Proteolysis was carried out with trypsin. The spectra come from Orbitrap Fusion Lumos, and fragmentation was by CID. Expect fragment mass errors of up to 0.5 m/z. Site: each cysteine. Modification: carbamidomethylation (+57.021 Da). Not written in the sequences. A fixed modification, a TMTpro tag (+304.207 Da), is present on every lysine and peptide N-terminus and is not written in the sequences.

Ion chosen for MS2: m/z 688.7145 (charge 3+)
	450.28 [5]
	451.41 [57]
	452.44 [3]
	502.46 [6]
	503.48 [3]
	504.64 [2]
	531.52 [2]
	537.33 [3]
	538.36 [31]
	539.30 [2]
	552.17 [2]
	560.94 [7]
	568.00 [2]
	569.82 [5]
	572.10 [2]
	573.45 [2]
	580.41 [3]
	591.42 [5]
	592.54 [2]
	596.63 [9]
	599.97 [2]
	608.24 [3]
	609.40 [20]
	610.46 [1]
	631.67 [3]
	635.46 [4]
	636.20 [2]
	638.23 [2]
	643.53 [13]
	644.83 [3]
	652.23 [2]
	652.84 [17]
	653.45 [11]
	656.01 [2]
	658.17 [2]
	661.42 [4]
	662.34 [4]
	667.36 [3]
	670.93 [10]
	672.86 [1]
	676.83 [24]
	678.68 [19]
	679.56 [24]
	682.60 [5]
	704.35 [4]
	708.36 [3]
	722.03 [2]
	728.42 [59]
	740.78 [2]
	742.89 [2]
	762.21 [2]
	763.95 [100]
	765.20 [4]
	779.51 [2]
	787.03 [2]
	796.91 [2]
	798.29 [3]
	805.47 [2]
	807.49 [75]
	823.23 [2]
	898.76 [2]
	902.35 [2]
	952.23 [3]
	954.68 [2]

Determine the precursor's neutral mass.
First m/z − 1.00728, then × 3: 2063.122 Da.

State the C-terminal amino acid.
K, lysine.

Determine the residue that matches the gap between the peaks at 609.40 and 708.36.
The separation is 98.96, consistent with valine (V) at residue mass 99.07.

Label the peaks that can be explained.
451.41 = y_1, 538.36 = y_2, 609.40 = y_3, 708.36 = y_4, 779.51 = y_5, 704.35 = b_4, 643.53 = b_9(2+), 678.68 = b_10(2+), 728.42 = b_11(2+), 763.95 = b_12(2+), 807.49 = b_13(2+), 591.42 = y_3-H2O, 452.44 = y_1+i, 539.30 = y_2+i, 592.54 = y_3-H2O+i, 610.46 = y_3+i

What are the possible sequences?
AQTVTDSMFAVASK
Match confidence: 99%
Also possible: none in contention

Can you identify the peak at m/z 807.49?
The signal at m/z 807.49 corresponds to b_13(2+), namely the first 13 residues (AQTVTDSMFAVAS), charge 2+.

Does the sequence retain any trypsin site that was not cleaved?
Missed sites: 0.

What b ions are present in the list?
b4, b9, b10, b11, b12 and b13.